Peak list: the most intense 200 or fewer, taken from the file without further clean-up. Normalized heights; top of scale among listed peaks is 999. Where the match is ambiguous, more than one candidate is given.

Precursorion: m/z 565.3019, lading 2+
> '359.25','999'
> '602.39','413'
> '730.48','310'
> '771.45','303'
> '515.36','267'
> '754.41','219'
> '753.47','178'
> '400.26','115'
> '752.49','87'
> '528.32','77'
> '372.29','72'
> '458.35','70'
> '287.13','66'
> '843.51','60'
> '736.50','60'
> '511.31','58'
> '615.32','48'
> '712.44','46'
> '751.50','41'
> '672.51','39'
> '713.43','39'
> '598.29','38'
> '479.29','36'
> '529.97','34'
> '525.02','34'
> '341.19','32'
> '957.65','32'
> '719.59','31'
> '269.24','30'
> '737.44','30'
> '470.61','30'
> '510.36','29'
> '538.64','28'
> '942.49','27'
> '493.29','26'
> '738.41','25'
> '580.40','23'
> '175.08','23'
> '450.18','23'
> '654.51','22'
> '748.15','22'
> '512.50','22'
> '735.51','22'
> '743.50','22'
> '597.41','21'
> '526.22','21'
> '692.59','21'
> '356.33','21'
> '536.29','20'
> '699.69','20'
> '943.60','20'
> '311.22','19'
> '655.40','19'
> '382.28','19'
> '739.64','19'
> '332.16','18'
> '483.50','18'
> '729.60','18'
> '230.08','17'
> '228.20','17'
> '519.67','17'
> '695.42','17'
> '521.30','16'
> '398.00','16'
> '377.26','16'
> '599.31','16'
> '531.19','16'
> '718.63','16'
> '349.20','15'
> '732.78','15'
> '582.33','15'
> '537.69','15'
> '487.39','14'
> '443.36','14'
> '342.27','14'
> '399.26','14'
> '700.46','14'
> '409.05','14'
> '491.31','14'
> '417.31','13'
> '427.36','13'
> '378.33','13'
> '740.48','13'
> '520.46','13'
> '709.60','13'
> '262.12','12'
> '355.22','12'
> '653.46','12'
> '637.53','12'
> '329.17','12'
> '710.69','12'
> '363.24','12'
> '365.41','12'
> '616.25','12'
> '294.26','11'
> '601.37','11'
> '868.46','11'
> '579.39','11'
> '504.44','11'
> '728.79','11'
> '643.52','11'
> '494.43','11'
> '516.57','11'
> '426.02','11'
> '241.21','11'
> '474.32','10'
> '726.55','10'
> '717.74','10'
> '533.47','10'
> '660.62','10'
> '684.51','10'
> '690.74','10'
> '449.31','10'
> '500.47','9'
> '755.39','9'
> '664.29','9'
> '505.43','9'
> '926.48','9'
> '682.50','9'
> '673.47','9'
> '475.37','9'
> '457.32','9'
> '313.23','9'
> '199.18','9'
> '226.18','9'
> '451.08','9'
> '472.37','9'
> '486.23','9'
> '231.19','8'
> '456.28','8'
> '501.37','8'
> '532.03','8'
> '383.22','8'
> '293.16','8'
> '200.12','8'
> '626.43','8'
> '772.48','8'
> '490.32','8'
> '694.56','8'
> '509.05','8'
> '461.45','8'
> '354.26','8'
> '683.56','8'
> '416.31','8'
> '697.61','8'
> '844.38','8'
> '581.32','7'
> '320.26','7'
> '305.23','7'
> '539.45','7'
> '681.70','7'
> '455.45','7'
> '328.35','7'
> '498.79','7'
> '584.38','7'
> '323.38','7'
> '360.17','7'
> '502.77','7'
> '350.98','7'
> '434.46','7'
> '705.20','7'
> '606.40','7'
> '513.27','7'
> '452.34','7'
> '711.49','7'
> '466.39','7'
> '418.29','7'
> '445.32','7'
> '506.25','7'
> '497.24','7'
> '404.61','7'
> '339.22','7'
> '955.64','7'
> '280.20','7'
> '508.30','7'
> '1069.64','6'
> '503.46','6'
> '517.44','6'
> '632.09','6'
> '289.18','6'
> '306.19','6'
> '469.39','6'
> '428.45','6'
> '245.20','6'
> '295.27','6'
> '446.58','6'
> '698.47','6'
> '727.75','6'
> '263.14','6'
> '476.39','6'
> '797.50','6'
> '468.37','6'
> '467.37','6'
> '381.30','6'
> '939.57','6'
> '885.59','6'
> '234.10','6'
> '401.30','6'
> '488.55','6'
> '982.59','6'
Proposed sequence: (cam)-EIDLSRPSR
Reliability: 55%
Not ruled out: E(cam)IDLSRPSR, 15%; EID(cam)LSRPSR, 10%
The peaks do not settle the modification site.
Neutral mass: 1128.589 Da
Fragment matches for the first candidate:
175.08	y(1)
359.25	y(3)
515.36	y(4)
602.39	y(5)
528.32	b(4)
615.32	b(5)
771.45	b(6)
341.19	y(3)-H2O
510.36	b(4)-H2O
597.41	b(5)-H2O
753.47	b(6)-H2O
754.41	b(6)-NH3
743.50	a(6)
360.17	y(3) 13C
616.25	b(5) 13C
755.39	b(6)-NH3 13C
772.48	b(6) 13C

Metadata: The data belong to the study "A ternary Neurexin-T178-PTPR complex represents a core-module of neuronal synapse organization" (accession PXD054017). Species in the dataset: Mus musculus and Rattus norvegicus. Experimental condition: material: brain membrane fraction; treatment: affinity purification with anti-NRX1A; method: Orbitrap Elite, CID top10. The peptides come from proteins digested with trypsin. Fragment masses are of low resolution, good to about 0.5 m/z.